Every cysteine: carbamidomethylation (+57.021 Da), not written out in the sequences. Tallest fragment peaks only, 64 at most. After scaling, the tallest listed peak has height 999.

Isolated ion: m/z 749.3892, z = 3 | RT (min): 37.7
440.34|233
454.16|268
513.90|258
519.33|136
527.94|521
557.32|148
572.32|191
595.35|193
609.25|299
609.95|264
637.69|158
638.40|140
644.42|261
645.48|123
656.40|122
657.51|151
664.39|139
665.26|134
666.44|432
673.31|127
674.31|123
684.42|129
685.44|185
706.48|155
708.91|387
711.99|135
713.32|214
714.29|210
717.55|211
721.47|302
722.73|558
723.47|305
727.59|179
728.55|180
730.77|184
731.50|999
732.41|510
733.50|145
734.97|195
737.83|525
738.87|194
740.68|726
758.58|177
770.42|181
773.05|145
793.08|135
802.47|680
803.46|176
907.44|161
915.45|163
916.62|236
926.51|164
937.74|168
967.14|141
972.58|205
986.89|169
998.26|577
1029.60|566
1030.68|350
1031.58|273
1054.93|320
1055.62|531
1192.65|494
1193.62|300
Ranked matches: {"HNYLQNHFYGGLASSALVVR": 0.99}
Modifications: none | Share of listed intensity explained: 54% | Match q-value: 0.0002 | Observed mass: 2245.146 Da | Order not fixed by the main ion series: L4-Q5, A16-L17, V19-R20
Fragment assignments:
454.16 b7^2+
527.94 b8^2+
557.32 y5
609.25 b9^2+
637.69 b10^2+
644.42 y6
645.48 y6 isotope
656.40 b5
666.44 b11^2+
722.73 b12^2+
731.50 y7
732.41 y7 isotope
758.58 b13^2+
770.42 b6
802.47 y8
803.46 y8 isotope
907.44 b7
915.45 y9
916.62 y17^2+
937.74 b17^2+
972.58 y10
986.89 b18^2+
998.26 y18^2+
1029.60 y11
1030.68 y11 isotope
1054.93 y19^2+
1192.65 y12
1193.62 y12 isotope

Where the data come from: Recorded for this sample: run type: standard; material: synthetic tryptic peptide pool. The spectra come from Orbitrap Fusion ETD, and fragmentation was by CID. Fragment masses are of low resolution, good to about 0.5 m/z. No biological sample was used; the peptides were synthesised.